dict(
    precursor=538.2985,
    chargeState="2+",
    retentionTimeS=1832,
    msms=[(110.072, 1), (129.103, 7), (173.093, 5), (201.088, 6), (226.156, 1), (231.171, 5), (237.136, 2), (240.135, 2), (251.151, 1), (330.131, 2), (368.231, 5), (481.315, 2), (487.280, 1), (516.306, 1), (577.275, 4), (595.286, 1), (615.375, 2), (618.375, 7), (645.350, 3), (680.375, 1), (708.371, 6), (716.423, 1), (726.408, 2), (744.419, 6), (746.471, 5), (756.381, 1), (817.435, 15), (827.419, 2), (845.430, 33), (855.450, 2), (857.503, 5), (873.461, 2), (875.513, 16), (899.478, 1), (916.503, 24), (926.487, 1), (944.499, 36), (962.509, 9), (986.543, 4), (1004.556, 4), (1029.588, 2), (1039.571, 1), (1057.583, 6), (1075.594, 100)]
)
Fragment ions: immonium H 110.072; a2 173.093; b2 201.088; y2 231.171; HV internal 237.136; HL internal 251.151; b3 330.131; y3 368.231; y4 481.315; HLHV internal 487.280; KHLH internal 516.306; b5-H2O 577.275; b5 595.286; y5 618.375; a6 680.375; b6 708.371; y6 746.471; a7 817.435; b7-H2O 827.419; b7 845.430; y7-H2O 857.503; y7 875.513; a8 916.503; b8-H2O 926.487; b8 944.499; y8-H2O 986.543; y8 1004.556; precursor 1075.594
Best match: AEEKHLHVL - 99%
Modified residues: none
Molecular formula: C48H78N14O14
Monoisotopic mass: 1074.5822 Da
Cleavages seen: 8 of 8
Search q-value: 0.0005
Taxon: Homo sapiens
Neutral mass: 1074.582 Da
Order not fixed by the main ion series: none

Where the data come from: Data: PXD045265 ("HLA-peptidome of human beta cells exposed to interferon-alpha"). The sample was prepared from Homo sapiens. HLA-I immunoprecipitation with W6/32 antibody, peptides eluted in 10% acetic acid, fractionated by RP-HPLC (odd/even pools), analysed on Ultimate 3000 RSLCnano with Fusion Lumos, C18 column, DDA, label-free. Sample details: strain: ECN90 beta-cell line; material: pancreatic beta cells; treatment: interferon-alpha; fraction: odd HPLC fractions pool. Protease: none.